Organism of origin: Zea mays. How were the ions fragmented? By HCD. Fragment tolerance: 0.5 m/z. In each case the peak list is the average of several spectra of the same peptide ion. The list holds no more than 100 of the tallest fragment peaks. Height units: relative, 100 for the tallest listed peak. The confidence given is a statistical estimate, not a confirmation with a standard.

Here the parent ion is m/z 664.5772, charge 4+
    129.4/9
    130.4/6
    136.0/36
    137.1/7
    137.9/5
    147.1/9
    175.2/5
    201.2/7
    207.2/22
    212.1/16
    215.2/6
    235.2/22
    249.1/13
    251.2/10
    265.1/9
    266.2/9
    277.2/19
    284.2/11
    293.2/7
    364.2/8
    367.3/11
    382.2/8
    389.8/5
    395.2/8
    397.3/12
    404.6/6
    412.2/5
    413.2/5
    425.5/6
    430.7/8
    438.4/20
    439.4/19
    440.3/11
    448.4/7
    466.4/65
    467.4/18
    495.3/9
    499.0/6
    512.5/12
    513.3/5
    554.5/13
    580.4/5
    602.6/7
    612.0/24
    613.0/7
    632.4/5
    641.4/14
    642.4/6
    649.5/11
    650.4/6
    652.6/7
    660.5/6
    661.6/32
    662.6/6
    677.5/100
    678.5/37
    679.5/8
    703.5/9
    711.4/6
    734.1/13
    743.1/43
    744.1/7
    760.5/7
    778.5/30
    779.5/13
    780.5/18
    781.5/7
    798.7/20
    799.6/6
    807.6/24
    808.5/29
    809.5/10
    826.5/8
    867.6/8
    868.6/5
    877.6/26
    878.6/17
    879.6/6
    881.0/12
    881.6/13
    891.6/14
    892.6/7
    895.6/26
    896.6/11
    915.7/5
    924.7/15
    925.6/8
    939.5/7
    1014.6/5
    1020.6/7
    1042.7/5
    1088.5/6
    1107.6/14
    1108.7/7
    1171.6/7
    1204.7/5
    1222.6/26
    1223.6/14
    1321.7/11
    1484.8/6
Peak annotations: 147.1 (y1+ +K), 284.2 (y2+ +H), 397.3 (y3+ +L), 512.5 (y4+ +D), 641.4 (y5+ +E), 778.5 (y6+ +H), 389.8 (y6++), 891.6 (y7+ +I), 1020.6 (y8+ +E), 1107.6 (y9+ +S), 554.5 (y9++), 1222.6 (y10+ +D), 612.0 (y10++), 1321.7 (y11+ +V), 661.6 (y11++), 1484.8 (y12+ +Y), 743.1 (y12++), 807.6 (y13++ +E), 881.0 (y14++ +F), 924.7 (y15++ +S), 367.3 (b3+ +RPI), 466.4 (b4+ +V), 677.5 (b6+ +PN), 808.5 (b7+ +M), 895.6 (b8+ +S), 1042.7 (b9+ +F), 1171.6 (b10+ +E), 939.5 (b16++), 495.3 (y4-NH3+), 760.5 (y6-H2O+), 1204.7 (y10-H2O+), 734.1 (y12-H2O++), 877.6 (b8-H2O+), 438.4 (a4+), 649.5 (a6+), 780.5 (a7+), 867.6 (a8+), 1014.6 (a9+), 136.0 (immonium Y), 467.4 (b4+ isotope), 513.3 (y4+ isotope), 642.4 (y5+ isotope), 678.5 (b6+ isotope), 779.5 (y6+ isotope), 809.5 (b7+ isotope), 892.6 (y7+ isotope), 896.6 (b8+ isotope), 1108.7 (y9+ isotope), 1223.6 (y10+ isotope)
Interpretation: RPIVPNMSFEYVDSEIHEDLHK
Match probability: 0.99
Elemental formula: C118H179N31O37S | Calculated monoisotopic mass: 2654.2799 Da | Bond coverage: 18 of 21 | Residues the ladder does not order: R1-I3, P5-N6